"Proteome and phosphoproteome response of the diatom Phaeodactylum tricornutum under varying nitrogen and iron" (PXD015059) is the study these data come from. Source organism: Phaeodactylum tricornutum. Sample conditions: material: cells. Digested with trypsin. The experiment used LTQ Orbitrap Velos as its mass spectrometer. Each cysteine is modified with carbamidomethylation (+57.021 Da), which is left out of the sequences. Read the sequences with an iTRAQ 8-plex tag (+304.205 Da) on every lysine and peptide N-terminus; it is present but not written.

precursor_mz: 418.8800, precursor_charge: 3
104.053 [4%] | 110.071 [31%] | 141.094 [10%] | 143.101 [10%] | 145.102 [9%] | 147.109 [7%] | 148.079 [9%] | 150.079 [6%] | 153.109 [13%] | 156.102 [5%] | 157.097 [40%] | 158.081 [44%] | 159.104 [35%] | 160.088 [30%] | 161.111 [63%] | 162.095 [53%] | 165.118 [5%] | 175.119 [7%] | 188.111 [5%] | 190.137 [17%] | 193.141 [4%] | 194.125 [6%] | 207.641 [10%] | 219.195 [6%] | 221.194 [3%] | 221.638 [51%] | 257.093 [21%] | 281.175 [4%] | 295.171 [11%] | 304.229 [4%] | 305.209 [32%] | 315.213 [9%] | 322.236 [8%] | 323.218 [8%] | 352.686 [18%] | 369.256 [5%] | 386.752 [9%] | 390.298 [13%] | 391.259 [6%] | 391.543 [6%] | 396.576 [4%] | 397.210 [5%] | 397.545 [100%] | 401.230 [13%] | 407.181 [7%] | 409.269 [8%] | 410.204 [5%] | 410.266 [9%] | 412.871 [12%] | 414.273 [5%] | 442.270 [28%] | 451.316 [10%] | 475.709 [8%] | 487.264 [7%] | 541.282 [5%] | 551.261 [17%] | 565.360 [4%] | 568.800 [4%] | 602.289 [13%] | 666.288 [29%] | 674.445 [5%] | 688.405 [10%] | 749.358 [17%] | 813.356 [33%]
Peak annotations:
y1 +R: 175.119
y4 +TM(ox)Q: 551.261
y5 +D: 666.288
y6 +F: 813.356
y6++: 407.181
b1 +H: 442.270
b1++: 221.638
b2++ +F: 295.171
b3++ +D: 352.686
y4-CH4SO: 487.264
y5-CH4SO: 602.289
y6-CH4SO: 749.358
a1: 414.273
precursor-CH4SO+++: 397.545
precursor-H2O+++: 412.871
imm(M): 104.053
imm(H): 110.071
Putative peptide: HFDTM(ox)QR (high, 85%)
Modifications: oxidation on M5; Molecular formula: C46[13C]7H83N16[15N]O16S; Monoisotopic mass: 1253.6130 Da; Error: +4.1 ppm; Protein: Iron starvation induced protein (ISIP2A, B7FYL2); Measured neutral mass: 1253.618 Da; Order not fixed by the main ion series: T4-Q6